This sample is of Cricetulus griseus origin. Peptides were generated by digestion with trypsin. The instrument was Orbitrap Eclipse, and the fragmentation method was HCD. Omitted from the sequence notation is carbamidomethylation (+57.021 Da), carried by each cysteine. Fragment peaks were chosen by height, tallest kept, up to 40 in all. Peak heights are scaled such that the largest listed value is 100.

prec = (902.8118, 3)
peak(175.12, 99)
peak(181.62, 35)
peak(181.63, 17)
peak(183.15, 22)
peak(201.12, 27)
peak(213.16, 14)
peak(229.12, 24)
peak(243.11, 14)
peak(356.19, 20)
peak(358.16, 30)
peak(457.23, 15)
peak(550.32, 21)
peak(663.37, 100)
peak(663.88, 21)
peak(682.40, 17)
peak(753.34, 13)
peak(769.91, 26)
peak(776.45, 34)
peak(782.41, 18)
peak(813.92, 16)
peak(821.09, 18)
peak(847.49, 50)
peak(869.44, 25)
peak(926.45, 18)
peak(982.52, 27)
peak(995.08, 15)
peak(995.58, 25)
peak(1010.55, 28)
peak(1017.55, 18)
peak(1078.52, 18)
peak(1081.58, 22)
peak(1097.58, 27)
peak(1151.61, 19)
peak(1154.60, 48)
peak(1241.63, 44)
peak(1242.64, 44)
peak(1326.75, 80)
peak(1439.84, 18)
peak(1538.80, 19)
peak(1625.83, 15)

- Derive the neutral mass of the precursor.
  Neutral mass = 3 × (m/z − 1.00728) = 2705.414 Da.

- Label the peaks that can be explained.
  175.12 is y1 | 201.12 is a2 | 213.16 is internal VL | 229.12 is b2 | 358.16 is b3 | 457.23 is b4 | 663.37 is y5 | 753.34 is b7-17 | 769.91 is y14^2 | 776.45 is y6 | 847.49 is y7 | 869.44 is b8 | 982.52 is b9 | 1010.55 is y8 | 1081.58 is b10 | 1097.58 is y9 | 1151.61 is b11-17 | 1154.60 is y10 | 1241.63 is y11 | 1242.64 is y11+i | 1538.80 is y14 | 1625.83 is y15

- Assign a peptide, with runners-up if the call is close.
    DLEVQNAVLVSPSLSGSYALPFLMR: confident
Likely also present: QNLQSFPEPLIIPVLYLTNLTHR (3+, m/z 902.84): 243.11 is b2 | 356.19 is b3 | 1017.55 is y8 | 1326.75 is y11 | 1439.84 is y12